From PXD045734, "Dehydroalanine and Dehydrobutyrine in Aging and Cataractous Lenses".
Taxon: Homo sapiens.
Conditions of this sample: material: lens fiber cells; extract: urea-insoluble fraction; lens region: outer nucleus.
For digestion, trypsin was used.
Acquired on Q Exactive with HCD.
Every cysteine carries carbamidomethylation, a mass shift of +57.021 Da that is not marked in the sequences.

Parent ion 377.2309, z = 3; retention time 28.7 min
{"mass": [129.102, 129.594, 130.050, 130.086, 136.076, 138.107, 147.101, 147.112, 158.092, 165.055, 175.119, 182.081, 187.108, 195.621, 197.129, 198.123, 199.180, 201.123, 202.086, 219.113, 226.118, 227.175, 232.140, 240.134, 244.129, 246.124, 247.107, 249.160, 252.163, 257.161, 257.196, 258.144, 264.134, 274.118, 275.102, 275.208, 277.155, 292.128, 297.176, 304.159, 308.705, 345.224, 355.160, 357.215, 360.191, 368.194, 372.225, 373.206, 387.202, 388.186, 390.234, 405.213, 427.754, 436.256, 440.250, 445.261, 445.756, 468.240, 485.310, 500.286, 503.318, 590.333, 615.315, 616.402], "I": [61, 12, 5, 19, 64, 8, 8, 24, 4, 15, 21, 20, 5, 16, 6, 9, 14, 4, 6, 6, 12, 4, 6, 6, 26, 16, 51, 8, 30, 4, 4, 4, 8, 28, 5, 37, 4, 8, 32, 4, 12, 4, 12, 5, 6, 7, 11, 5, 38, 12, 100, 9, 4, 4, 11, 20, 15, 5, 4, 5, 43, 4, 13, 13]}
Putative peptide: KQAWLIKN[Deamidated]K [85%]
Molecular formula: C53H88N14O13 | Share of listed intensity explained: 39% | Backbone bonds with an ion: 5 of 8 | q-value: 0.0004 | Protein: Solute carrier family 12 member 1 (SLC12A1, Q13621) | Protein positions: 735-743 | Measured neutral mass: 1128.671 Da
Explained peaks: y1 = 147.112 | y3 = 390.234 | y3(2+) = 195.621 | y4 = 503.318 | y4(2+) = 252.163 | y5 = 616.402 | y5(2+) = 308.705 | b2 = 257.161 | y1-H2O = 129.102 | y1-NH3 = 130.086 | y2-H2O = 244.129 | y3-H2O = 372.225 | y3-NH3 = 373.206 | y3-NH3(2+) = 187.108 | y4-H2O = 485.310 | b2-NH3 = 240.134 | internal IKN[Deamidated] = 357.215